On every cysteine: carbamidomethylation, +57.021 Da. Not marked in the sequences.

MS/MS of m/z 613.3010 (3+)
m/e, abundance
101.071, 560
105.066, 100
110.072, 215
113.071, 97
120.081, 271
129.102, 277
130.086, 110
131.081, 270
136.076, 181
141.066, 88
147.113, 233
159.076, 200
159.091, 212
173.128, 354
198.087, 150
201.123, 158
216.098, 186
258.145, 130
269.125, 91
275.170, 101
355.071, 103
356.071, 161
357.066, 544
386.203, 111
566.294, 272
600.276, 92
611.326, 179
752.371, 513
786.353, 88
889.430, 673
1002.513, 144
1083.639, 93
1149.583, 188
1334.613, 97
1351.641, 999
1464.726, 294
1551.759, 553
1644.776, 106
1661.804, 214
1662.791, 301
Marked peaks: 1351.641 is y10, 889.430 is y6, 101.071 is imm Q, 1551.759 is y12, 752.371 is y5, 173.128 is internal SI-CO, 1662.791 is y13-NH3, 1464.726 is y11, 129.102 is y1-H2O, 566.294 is y4, 120.081 is imm F, 131.081 is a2, 147.113 is y1, 110.072 is imm H, 1661.804 is y13-H2O, 159.091 is imm W, 159.076 is b2, 1149.583 is y8, 216.098 is internal SQ, 136.076 is imm Y, 201.123 is internal SI, 198.087 is internal SQ-H2O, 1002.513 is y7, 258.145 is y2-NH3, 386.203 is y3-NH3, 130.086 is y1-NH3, 275.170 is y2, 1334.613 is y10-NH3, 269.125 is b3-H2O, 141.066 is b2-H2O
First choice: ASQSISDFLHWYQQK
P(correct): 99%
Mods: none
Calculated monoisotopic mass: 1836.8795 Da
Error: +0.9 ppm
Backbone bonds with an ion: 11 of 14
Order not fixed by the main ion series: A1-S2, S6-D7, Y12-Q13

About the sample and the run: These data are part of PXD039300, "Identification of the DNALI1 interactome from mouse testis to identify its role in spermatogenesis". Source organism: Mus musculus. Conditions of this sample: material: testis; genotype: wild type; treatment: anti-DNALI1 immunoprecipitation; extract: anti-DNALI1 immunoprecipitate; method: Orbitrap Fusion HCD DDA. The peptides result from digestion with trypsin. Fragment m/z values are singly charged equivalents where a charge could be assigned, and as recorded otherwise.